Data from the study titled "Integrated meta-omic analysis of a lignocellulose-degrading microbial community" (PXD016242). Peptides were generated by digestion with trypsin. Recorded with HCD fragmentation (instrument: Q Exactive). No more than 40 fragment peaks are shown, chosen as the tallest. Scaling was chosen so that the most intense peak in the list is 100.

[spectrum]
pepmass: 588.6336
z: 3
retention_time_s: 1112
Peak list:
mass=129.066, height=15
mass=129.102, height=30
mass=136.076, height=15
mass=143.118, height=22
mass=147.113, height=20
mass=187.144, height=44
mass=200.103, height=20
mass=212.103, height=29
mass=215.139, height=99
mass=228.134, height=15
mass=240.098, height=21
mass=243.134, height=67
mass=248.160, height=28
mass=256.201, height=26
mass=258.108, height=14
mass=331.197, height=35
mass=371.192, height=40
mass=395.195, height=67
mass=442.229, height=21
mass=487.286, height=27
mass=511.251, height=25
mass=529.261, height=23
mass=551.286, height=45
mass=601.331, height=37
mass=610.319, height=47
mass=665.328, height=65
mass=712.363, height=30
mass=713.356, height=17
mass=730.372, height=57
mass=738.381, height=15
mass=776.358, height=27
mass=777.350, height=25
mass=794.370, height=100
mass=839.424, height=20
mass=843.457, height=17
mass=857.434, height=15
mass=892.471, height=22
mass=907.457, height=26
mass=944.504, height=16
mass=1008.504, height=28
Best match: LEQASVQTIENGVM[Oxidation]TK [99%]
Modified residues: oxidation on M14; Elemental formula: C73H126N20O28S; Bonds covered: 12 of 15; Organism: Acetivibrio thermocellus; Measured neutral mass: 1762.879 Da; Order not fixed by the main ion series: L1-E2, V6-Q7, G12-V13
Ion assignments: [(794.370, "y7"), (215.139, "a2"), (395.195, "y3"), (243.134, "b2"), (665.328, "y6"), (730.372, "y7-64"), (610.319, "b6-18"), (551.286, "y5"), (371.192, "b3"), (601.331, "y6-64"), (331.197, "y3-64"), (129.102, "y1-18"), (248.160, "y2"), (1008.504, "y9"), (487.286, "y5-64"), (776.358, "y7-18"), (907.457, "y8"), (511.251, "b5-18"), (777.350, "y7-17"), (529.261, "b5"), (442.229, "b4"), (240.098, "internal EQ-18"), (200.103, "internal QA"), (839.424, "b8-18"), (147.113, "y1"), (843.457, "y8-64"), (944.504, "y9-64"), (228.134, "internal VQ"), (738.381, "b7-18"), (857.434, "b8"), (258.108, "internal EQ")]